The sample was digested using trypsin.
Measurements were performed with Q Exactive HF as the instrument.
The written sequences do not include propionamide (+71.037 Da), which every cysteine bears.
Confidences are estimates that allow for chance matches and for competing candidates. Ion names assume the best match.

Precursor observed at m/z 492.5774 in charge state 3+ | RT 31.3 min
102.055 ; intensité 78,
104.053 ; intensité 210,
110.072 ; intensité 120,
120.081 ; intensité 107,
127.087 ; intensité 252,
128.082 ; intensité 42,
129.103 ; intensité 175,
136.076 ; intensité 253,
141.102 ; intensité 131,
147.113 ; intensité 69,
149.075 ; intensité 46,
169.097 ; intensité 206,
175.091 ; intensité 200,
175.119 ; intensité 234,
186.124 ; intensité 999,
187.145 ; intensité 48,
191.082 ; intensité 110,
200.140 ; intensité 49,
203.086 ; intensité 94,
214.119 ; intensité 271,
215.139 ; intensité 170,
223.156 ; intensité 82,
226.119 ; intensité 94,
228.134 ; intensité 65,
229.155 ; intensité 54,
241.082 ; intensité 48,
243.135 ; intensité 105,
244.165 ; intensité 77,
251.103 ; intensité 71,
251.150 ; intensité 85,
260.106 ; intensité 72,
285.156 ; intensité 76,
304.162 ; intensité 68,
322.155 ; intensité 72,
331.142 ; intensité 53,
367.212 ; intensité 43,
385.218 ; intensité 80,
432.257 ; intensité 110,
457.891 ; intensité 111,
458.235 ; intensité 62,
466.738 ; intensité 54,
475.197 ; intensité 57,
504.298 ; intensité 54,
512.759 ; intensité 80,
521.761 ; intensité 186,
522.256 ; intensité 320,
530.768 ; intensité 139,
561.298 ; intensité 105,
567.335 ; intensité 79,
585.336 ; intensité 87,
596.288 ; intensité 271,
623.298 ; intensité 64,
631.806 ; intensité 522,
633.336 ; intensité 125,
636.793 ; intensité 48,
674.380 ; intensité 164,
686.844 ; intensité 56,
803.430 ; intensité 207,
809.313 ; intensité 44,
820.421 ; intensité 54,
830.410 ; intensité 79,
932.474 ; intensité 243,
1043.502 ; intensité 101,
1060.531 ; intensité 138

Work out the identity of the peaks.
y1 +R	175.12
y2 +E	304.16
y3 +K	432.26
y4 +E	561.30
y5 +L	674.38
y6 +E	803.43
y7 +E	932.47
y7²⁺	466.74
y8 +Q	1060.53
y8²⁺	530.77
y9²⁺ +M	596.29
y10²⁺ +A	631.81
b2 +NV	214.12
b3 +A	285.16
y8-NH3	1043.50
y8-H2O²⁺	521.76
y8-NH3²⁺	522.26
y10-NH3²⁺	623.30
a2	186.12
int AM-CO	175.09
int AM	203.09
int EL-CO	215.14
int EL	243.14
int MQ	260.11
int AMQ	331.14
imm(E)	102.06
imm(M)	104.05

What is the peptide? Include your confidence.
NVAMQEELEKER (near certain)

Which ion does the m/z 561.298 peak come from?
The identity of the m/z 561.298 peak is y4: the last 4 residues (EKER), charge 1+.